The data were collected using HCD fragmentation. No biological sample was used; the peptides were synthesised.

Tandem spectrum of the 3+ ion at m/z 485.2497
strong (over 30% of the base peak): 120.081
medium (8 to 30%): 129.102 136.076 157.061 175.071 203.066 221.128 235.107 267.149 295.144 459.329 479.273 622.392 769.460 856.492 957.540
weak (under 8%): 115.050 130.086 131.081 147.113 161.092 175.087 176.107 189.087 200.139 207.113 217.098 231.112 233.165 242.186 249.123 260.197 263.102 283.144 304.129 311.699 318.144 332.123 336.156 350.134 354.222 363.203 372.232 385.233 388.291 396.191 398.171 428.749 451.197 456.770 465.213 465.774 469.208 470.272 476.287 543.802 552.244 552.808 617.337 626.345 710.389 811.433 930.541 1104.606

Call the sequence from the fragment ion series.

The precursor has m/z 485.2497 and charge 3+, which gives a neutral mass of 1452.727 Da.

y ladder, read from the C-terminal end, beginning with water plus a proton (19.018):
y1 147.113: +128.095 = K
y2 260.197: +113.084 = L/I
y3 388.291: +128.094 = K
y4 459.329: +71.038 = A
y5 622.392: +163.063 = Y
y6 769.460: +147.068 = F
y7 856.492: +87.032 = S
y8 957.540: +101.048 = T
y9 1104.606: +147.066 = F
From the end of the y ladder to the whole peptide (MH+): 349.13 = a gap, perhaps W + Y

From the N-terminus, the b series, with one proton (1.007) as its origin:
b2 203.066: +202.059 = a gap, perhaps A + M, or D + S
b3 350.134: +147.068 = F

That gives {202.059}FFTSFYAKLK; these steps do not settle the rest. L = Leu or Ile.

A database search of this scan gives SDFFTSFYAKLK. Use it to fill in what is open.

202.059: SD, 202.059 by calculation
Whole peptide: calculated 1452.729 Da, measured 1452.727.

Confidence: 0.99
Identified fragments: imm F (120.081); y1-H2O (129.102); y1-NH3 (130.086); imm Y (136.076); y1 (147.113); internal TS-CO (161.092); a2 (175.071); internal TS (189.087); internal AK (200.139); b2 (203.066); internal SF-CO (207.113); internal SF-H2O (217.098); internal FT-CO (221.128); internal FT-H2O (231.112); internal SF (235.107); y2-H2O (242.186); internal FT (249.123); y2 (260.197); internal DF (263.102); internal FF-CO (267.149); internal FF (295.144); y5++ (311.699); internal FTS-H2O (318.144); b3-H2O (332.123); internal FTS (336.156); b3 (350.134); internal YAK (363.203); y6++ (385.233); y3 (388.291); internal FFT (396.191); internal SFY (398.171); y7++ (428.749); y4 (459.329); internal SFYA (469.208); y8-H2O++ (470.272); internal YAKL (476.287); y8++ (479.273); y9-H2O++ (543.802); y9++ (552.808); y10-H2O++ (617.337); y5 (622.392); y10++ (626.345); y6 (769.460); y7 (856.492); y8 (957.540); y9 (1104.606)